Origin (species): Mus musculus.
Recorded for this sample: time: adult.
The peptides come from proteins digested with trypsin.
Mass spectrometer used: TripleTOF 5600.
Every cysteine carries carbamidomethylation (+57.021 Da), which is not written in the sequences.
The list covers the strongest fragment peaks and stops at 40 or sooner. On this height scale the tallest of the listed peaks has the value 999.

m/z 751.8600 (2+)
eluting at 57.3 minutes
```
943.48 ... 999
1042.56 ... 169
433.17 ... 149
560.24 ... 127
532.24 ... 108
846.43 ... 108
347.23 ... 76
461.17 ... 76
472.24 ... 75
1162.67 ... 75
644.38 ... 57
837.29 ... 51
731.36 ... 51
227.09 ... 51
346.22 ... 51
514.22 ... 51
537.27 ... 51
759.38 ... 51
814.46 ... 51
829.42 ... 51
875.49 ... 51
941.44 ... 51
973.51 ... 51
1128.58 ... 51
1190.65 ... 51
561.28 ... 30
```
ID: [Gln->pyro-Glu]-QADYVPSDQDLLR [high, 90%]
Modifications: cyclisation to pyroglutamate on the N-terminus
Formula: C65H99N17O24
Monoisotopic mass: 1501.7049 Da
Mass error: +0.4 ppm
Backbone bonds with an ion: 4 of 12
Source protein: Guanine nucleotide-binding protein G(s) subunit alpha isoforms XLas (Gnas, Q6R0H7)
Neutral mass: 1501.705 Da
Peak identities: 461.17 = b4, 472.24 = y8^2, 532.24 = a5, 560.24 = b5, 644.38 = y5, 829.42 = y7-NH3, 846.43 = y7, 943.48 = y8, 1042.56 = y9